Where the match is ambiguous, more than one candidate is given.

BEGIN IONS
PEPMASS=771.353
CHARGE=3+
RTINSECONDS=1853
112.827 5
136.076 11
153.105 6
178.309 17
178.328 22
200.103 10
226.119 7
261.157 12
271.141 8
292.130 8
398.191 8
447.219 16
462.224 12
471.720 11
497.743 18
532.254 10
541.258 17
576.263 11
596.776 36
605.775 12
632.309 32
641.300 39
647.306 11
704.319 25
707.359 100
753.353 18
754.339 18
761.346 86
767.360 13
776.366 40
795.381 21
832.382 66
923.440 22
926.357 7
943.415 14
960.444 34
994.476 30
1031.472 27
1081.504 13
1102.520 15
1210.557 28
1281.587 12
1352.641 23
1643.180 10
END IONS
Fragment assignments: 761.346 = y8, 832.382 = y9, 776.366 = b14^2, 641.300 = b11^2, 596.776 = b10-H2O^2, 960.444 = y10, 632.309 = b5, 994.476 = b8, 1210.557 = b10, 1031.472 = y11, 704.319 = y7, 1352.641 = b12, 923.440 = b7, 795.381 = b6, 497.743 = b8^2, 541.258 = b9^2, 447.219 = y4, 1102.520 = y12, 943.415 = y10-NH3, 1081.504 = b9, 767.360 = b14-H2O^2, 605.775 = b10^2, 1281.587 = b11, 261.157 = y2, 462.224 = b7^2, 471.720 = y10-H2O^2, 647.306 = y6, 136.076 = imm. Y, 576.263 = y5, 200.103 = QA internal, 532.254 = b9-H2O^2, 271.141 = AAQ internal, 292.130 = QY internal, 398.191 = b6^2
Peptide: RFAEQYQASQ(deam)AAQAGGAEGENK
Conf.: secure, 99%
Mods: deamidation on Q10; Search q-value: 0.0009; Measured neutral mass: 2311.037 Da; Order not fixed by the main ion series: R1-Q5, G19-E20, N21-K22

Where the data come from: The study's record names Yarrowia lipolytica and Rhodotorula toruloides. Peptides were produced with trypsin as the protease. MS2 fragmentation method: HCD.